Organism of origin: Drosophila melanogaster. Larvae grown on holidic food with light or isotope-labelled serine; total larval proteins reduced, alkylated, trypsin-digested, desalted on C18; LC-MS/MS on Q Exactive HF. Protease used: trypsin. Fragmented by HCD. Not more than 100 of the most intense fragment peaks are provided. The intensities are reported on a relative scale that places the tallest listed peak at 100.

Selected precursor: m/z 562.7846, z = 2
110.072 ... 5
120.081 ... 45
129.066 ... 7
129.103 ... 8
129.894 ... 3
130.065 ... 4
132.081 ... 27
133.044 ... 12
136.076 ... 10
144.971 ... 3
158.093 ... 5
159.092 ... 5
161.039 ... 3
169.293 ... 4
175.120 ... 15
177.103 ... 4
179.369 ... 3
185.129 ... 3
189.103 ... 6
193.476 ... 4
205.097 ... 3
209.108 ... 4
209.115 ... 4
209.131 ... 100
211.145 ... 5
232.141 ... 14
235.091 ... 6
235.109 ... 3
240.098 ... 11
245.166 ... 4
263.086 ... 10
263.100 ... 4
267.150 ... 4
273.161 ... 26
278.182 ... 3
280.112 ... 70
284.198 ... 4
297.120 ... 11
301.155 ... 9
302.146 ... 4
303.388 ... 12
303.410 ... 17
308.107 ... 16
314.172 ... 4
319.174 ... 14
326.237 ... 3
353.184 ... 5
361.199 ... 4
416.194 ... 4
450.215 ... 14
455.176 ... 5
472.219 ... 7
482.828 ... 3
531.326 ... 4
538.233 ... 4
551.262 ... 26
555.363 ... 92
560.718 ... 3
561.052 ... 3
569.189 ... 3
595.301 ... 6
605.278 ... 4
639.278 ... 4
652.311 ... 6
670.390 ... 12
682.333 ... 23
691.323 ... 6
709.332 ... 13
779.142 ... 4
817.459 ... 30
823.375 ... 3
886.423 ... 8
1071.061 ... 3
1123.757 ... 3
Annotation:
120.081	imm F
133.044	a1
158.093	y1-NH3
175.120	y1
232.141	y2
278.182	y5++
280.112	a2
284.198	internal LLG
308.107	b2
455.176	b3
555.363	y5
670.390	y6
817.459	y7
Peptide matches:
1) C[Carbamidomethyl]FFDPLLGR: very high, 98%
Calculated monoisotopic mass: 1123.5485 Da; Precursor neutral mass: 1123.555 Da; Termini: one end was not made by the enzyme; Order not shown by the fragments: C1-F2, P5-L7